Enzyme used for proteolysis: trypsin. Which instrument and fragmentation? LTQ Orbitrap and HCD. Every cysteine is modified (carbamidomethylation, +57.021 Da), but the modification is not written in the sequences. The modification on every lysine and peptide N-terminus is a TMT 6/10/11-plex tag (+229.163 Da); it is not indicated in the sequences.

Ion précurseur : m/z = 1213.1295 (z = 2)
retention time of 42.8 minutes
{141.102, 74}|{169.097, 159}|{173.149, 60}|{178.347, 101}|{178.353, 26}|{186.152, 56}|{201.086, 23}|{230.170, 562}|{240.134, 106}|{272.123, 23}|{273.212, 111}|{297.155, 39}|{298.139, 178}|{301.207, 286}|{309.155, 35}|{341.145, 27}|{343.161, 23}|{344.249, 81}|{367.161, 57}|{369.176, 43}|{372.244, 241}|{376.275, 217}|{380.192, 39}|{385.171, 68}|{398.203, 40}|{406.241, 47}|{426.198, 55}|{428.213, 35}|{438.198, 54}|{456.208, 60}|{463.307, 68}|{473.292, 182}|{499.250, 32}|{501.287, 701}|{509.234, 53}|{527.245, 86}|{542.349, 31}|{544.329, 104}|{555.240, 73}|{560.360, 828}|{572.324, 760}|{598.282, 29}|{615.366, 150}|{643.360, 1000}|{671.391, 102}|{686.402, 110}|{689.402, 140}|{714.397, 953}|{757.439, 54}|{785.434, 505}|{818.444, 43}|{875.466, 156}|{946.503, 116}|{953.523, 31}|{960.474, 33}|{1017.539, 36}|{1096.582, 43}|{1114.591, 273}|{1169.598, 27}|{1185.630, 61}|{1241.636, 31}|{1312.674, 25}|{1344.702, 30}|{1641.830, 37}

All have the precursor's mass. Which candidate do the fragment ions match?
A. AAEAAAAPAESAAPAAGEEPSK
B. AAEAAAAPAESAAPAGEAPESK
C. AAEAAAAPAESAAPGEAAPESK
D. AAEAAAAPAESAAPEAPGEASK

Select A (AAEAAAAPAESAAPAAGEEPSK). Matched b and y ions: 19 for A, 16 for B, 15 for C and 14 for D.

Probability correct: 0.99
Peak identities: 141.102: AP-CO internal, 169.097: AP internal, 201.086: AE internal, 230.170: whole tag, 240.134: AAP internal, 272.123: AEA internal, 273.212: a1, 297.155: PAAG internal, 298.139: PAE internal, 301.207: b1, 343.161: AEAA internal, 344.249: a2, 369.176: APAE internal, 372.244: b2, 376.275: y1, 385.171: PAES internal, 426.198: PAAGE internal, 456.208: PAESA internal, 463.307: y2, 473.292: a3, 501.287: b3, 527.245: PAESAA internal, 542.349: y3-H2O, 544.329: a4, 555.240: PAAGEE internal, 560.360: y3, 572.324: b4, 615.366: a5, 643.360: b5, 671.391: y4-H2O, 686.402: a6, 689.402: y4, 714.397: b6, 757.439: a7, 785.434: b7, 818.444: y5, 875.466: y6, 946.503: y7, 953.523: b9, 1017.539: y8, 1096.582: y9-H2O, 1114.591: y9, 1169.598: b11, 1185.630: y10